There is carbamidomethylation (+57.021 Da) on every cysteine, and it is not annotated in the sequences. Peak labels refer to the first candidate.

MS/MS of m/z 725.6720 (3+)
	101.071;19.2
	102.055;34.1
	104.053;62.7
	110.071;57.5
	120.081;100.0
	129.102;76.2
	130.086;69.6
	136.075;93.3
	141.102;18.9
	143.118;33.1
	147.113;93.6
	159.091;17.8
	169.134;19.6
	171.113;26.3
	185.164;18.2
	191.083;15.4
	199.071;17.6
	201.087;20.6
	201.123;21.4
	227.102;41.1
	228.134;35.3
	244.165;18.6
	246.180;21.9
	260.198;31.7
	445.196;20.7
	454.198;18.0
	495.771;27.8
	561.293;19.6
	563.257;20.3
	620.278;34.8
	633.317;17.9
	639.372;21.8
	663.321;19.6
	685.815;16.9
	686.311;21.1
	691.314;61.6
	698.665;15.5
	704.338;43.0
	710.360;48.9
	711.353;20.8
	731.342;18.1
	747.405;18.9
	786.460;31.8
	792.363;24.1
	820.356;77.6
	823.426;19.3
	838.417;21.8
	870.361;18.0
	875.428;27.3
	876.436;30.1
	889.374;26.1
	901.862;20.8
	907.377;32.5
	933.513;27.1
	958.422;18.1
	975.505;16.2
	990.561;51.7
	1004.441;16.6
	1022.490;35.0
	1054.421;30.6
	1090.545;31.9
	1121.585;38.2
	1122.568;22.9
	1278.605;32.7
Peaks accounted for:
y1+ +K	147.11
y2+ +L	260.20
y5+ +HEL	639.37
y6+ +F	786.46
y7+ +F	933.51
y8++ +G	495.77
y9+ +M	1121.59
y9++	561.29
b5+	563.26
b6+ +G	620.28
b7+ +A	691.31
b8+ +E	820.36
b9+ +S	907.38
b9++	454.20
b10+ +M(+15.99)	1054.42
b16++	901.86
b17++ +L	958.42
y1-H2O+	129.10
y1-NH3+	130.09
b9-H2O+	889.37
b9-H2O++	445.20
a7+	663.32
a8+	792.36
parent-CH4SO+++	704.34
internal AE	201.09
Imm-E	102.06
Imm-M	104.05
Imm-H	110.07
Imm-F	120.08
Imm-Y	136.08
Suggested sequence: RYGGEGAESM(+15.99)MGFFHELLK 0.99
Modified residues: oxidation on M10 | Mass error: +0.8 ppm | Bonds covered: 13 of 18 | Protein: 2-oxoadipate dehydrogenase complex component E1 (DHTKD1, Q96HY7) | Protein's organism: Homo sapiens | Observed mass: 2173.994 Da

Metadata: Species: Homo sapiens. Recorded for this sample: method: Q Exactive, LC-MS/MS. The protease used was trypsin. Fragmentation | HCD.